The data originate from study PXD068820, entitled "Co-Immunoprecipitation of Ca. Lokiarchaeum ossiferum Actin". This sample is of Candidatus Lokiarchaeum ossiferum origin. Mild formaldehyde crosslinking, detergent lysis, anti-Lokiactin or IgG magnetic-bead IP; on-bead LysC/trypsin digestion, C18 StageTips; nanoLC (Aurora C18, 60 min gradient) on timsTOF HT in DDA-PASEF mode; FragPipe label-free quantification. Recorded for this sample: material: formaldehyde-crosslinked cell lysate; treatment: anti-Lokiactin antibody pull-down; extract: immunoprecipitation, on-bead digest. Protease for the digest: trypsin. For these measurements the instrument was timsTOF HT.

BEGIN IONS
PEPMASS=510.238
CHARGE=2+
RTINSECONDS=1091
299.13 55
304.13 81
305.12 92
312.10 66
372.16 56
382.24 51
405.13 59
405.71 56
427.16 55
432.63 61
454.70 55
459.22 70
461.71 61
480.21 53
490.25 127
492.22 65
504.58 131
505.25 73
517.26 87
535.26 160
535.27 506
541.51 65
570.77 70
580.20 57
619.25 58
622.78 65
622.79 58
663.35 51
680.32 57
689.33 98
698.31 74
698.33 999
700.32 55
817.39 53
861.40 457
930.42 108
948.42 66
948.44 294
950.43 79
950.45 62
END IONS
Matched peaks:
| m/z | ion |
|---|---|
| 535.27 | y5 |
| 698.33 | y6 +Y |
| 861.40 | y7 +Y |
| 948.44 | y8 +S |
| 517.26 | y5-H2O |
| 680.32 | y6-H2O |
| 930.42 | y8-H2O |
| 304.13 | b3-H2O |
Top candidate: ASYYETSAK
Confidence: very strong, 98%
Elemental formula: C45H66N10O17 | Calculated monoisotopic mass: 1018.4607 Da | Intensity explained: 53% | Bonds covered: 4 of 8 | Species: Candidatus Lokiarchaeum | Residues the ladder does not order: E5-K9